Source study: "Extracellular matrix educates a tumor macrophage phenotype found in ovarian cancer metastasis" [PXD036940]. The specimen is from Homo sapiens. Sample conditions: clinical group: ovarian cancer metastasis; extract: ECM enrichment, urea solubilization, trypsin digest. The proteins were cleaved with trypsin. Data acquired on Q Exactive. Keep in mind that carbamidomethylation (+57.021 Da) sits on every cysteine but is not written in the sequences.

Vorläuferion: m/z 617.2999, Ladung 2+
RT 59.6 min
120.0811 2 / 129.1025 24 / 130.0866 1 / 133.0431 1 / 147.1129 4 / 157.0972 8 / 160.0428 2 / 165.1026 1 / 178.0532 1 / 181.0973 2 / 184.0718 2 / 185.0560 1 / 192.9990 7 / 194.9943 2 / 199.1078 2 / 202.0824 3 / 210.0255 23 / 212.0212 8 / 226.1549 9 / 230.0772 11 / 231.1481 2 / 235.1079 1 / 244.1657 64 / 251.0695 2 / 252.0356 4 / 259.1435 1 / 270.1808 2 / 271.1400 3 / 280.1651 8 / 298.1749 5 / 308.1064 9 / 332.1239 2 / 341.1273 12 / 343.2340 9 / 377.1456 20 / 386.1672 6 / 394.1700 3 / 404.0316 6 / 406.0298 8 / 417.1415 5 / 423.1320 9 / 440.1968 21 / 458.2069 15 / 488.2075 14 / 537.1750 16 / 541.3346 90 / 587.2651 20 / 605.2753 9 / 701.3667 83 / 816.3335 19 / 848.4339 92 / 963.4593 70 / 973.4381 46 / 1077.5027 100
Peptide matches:
  GVNDFCPTVPK | 0.99
Chemical formula: C54H84N14O17S
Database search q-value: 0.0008
Cleavage: one end was not made by the enzyme
Stretches of unproven order: G1-V2, P7-T8
Peak assignments:
mz,ion
147.1129,y1
244.1657,y2
343.2340,y3
541.3346,y5
701.3667,y6
848.4339,y7
963.4593,y8
1077.5027,y9
157.0972,b2
271.1400,b3
386.1672,b4
130.0866,y1-17
226.1549,y2-18
129.1025,a2
181.0973,internal PT-18
199.1078,internal PT
202.0824,internal ND-28
230.0772,internal ND
280.1651,internal PTV-18
298.1749,internal PTV
308.1064,internal FC
377.1456,internal NDF
423.1320,internal DFC
458.2069,internal CPTV
537.1750,internal NDFC
120.0811,immonium F
133.0431,immonium C(cam)